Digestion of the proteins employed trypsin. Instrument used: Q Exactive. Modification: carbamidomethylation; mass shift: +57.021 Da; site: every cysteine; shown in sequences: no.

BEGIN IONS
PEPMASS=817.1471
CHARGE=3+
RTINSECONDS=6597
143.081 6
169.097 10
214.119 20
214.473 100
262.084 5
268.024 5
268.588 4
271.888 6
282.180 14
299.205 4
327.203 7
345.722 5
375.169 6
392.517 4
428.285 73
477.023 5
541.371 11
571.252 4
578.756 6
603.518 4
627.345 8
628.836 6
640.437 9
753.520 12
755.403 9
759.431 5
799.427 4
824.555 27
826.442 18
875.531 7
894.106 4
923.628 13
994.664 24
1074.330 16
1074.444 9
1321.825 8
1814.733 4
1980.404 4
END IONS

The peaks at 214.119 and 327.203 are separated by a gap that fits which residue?
Difference 113.084, in line with leucine or isoleucine (L/I) (residue mass 113.084).

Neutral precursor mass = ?
Taking the proton mass 1.00728 off the m/z and then multiplying by 3 gives 2448.419 Da.

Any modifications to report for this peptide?
Yes. Modification entry: oxidation on M6.

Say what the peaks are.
{"428.29": "y4", "541.37": "y5 +L", "640.44": "y6 +V", "753.52": "y7 +L", "824.56": "y8 +A", "923.63": "y9 +V", "994.66": "y10 +A", "1321.83": "y14", "143.08": "b2 +AA", "214.12": "b3 +A", "327.20": "b4 +L", "628.84": "b13++", "571.25": "b6-NH3", "299.21": "a4", "169.10": "internal PA", "262.08": "internal NM(+15.99)", "282.18": "internal LPA", "375.17": "internal LNM(+15.99)"}

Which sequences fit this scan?
AAALNM(+15.99)IPTKTGAAQAVALVLPALK, 99%

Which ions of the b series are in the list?
b2, b3, b4 and b13.